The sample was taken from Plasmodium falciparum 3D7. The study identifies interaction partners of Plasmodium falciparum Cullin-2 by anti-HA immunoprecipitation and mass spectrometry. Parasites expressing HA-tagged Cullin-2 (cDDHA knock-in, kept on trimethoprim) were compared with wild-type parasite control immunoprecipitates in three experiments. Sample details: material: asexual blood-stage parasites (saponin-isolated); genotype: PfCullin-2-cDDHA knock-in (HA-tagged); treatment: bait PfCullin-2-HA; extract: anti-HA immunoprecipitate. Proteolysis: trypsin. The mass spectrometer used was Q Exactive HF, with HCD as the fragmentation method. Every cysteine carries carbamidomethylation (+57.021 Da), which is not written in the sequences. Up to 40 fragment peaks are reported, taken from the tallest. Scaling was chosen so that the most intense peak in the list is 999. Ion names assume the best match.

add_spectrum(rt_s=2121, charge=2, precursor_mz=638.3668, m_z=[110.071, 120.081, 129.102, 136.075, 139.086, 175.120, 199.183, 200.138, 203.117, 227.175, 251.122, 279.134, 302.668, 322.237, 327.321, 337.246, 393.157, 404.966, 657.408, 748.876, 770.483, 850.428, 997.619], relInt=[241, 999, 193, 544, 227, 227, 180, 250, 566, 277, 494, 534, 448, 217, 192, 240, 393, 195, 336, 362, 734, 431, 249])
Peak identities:
175.120,y1 +R
657.408,y5
770.483,y6 +L
997.619,y8 +NI
393.157,b3 +FMN
251.122,a2
199.183,IL-CO internal
227.175,IL internal
120.081,imm F
ID: FMNILIQQLR
Estimated confidence: 0.99
Calculated mass: 1274.7169 Da; Explained intensity: 46%; Bonds covered: 5 of 9; Measured neutral mass: 1274.719 Da